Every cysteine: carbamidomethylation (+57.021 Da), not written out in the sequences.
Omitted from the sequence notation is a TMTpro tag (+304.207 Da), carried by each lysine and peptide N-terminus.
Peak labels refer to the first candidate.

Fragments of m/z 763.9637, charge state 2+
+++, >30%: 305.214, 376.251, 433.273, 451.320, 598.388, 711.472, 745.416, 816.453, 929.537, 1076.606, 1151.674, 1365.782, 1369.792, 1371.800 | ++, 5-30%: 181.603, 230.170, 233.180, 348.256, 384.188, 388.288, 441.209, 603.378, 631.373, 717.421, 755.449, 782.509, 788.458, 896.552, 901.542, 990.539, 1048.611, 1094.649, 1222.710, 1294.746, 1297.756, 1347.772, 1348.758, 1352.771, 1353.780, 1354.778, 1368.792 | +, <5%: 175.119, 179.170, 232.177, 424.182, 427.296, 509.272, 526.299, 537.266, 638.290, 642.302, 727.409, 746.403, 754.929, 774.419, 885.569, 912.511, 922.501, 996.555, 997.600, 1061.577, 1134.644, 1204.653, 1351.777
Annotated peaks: 451.32 is y1; 598.39 is y2; 711.47 is y3; 782.51 is y4; 896.55 is y5; 997.60 is y6; 1094.65 is y7; 1151.67 is y8; 376.25 is b1; 433.27 is b2; 631.37 is b4; 745.42 is b5; 816.45 is b6; 929.54 is b7; 1076.61 is b8; 1134.64 is y8-17; 727.41 is b5-18; 912.51 is b7-17; 348.26 is a1; 603.38 is a4; 717.42 is a5; 788.46 is a6; 901.54 is a7; 1048.61 is a8; 755.45 is precursor-17(2+); 384.19 is internal PTNA; 305.21 is cleaved tag
Assignment: AGPTNAIFK
Assignment confidence: very strong
Chemical formula: C58[13C]14H117N13[15N]4O18 | Monoisotopic mass: 1525.9114 Da | Precursor mass error: +1.0 ppm | Share of listed intensity explained: 63% | Cleavages seen: 8 of 8 | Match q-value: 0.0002 | Source protein: Poly(rC)-binding protein 2 (Pcbp2, Q61990) | Location: 62-70 | Specificity: one end was not made by the enzyme

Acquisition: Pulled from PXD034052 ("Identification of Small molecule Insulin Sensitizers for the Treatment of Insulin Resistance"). In terms of species, the sample is from Mus musculus. Recorded for this sample: multiplex: pooled TMTpro-16plex channels of mixed experimental conditions. Protease: trypsin. Tandem mass spectra were obtained on Orbitrap Eclipse by means of HCD fragmentation.